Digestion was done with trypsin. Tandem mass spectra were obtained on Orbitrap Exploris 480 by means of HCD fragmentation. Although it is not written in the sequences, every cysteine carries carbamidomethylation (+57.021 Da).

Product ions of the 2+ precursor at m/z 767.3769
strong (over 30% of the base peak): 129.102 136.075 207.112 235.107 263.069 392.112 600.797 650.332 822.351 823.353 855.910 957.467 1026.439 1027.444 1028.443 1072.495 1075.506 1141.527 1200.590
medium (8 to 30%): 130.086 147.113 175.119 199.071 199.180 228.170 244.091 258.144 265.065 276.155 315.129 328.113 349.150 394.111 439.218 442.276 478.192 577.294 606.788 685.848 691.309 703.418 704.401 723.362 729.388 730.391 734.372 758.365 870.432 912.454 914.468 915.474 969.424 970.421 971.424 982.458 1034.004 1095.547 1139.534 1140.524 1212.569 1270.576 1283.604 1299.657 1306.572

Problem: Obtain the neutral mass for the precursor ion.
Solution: The value is 1532.739 Da, the product of (m/z − 1.00728) and 2.

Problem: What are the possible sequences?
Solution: YAVKDSFGNIYEK 90%

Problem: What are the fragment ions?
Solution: y1 147.113, y2 276.155, y3 439.218, y6 723.362, y7 870.432, y8 957.467, y9 1072.495, y10 1200.590, y10^2+ 600.797, y11 1299.657, y11^2+ 650.332, y12^2+ 685.848, b2 235.107, b5 577.294, b9 982.458, b10 1095.547, y1-H2O 129.102, y1-NH3 130.086, y2-H2O 258.144, a2 207.112, immonium Y 136.075
Probable second peptide in the scan: M[Oxidation]DELGFGNCTNTR/2 at m/z 765.82, with y1 175.119, b2 263.069, b3 392.112, y7 822.351, y8 969.424, y9 1026.439